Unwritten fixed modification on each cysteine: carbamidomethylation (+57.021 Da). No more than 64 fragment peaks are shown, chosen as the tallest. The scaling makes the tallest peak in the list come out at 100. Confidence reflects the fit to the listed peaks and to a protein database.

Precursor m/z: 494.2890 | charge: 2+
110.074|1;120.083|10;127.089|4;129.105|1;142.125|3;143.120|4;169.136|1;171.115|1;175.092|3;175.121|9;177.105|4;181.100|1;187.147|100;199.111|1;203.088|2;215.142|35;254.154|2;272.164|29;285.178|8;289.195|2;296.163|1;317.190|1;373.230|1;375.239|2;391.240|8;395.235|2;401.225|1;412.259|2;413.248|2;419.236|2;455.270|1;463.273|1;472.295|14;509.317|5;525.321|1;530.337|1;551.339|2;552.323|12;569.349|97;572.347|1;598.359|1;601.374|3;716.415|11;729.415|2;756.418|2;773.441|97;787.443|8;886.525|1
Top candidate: TLGFPPTVR (high)
Modifications: none
Molecular formula: C46H74N12O12
Error: +8.6 ppm
Share of listed intensity explained: 90%
Bond coverage: 7 of 8
Taxon: Homo sapiens
Stretches of unproven order: T7-V8
Marked peaks:
110.074|1 unknown;120.083|10 immonium F;127.089|4 unknown;129.105|1 unknown;142.125|3 unknown;143.120|4 internal LG-CO;169.136|1 unknown;171.115|1 internal LG;175.092|3 unknown;175.121|9 y1;177.105|4 unknown;181.100|1 internal PT-H2O;187.147|100 a2;199.111|1 internal PT;203.088|2 unknown;215.142|35 b2;254.154|2 b3-H2O;272.164|29 b3;285.178|8 y5 2+;289.195|2 unknown;296.163|1 internal PPT;317.190|1 unknown;373.230|1 unknown;375.239|2 y3;391.240|8 a4;395.235|2 internal PPTV;401.225|1 b4-H2O;412.259|2 unknown;413.248|2 unknown;419.236|2 b4;455.270|1 y4-NH3;463.273|1 unknown;472.295|14 y4;509.317|5 unknown;525.321|1 unknown;530.337|1 unknown;551.339|2 y5-H2O;552.323|12 y5-NH3;569.349|97 y5;572.347|1 unknown;598.359|1 unknown;601.374|3 unknown;716.415|11 y6;729.415|2 unknown;756.418|2 y7-NH3;773.441|97 y7;787.443|8 unknown;886.525|1 y8

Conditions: Biological source: Homo sapiens. Fragmentation: HCD.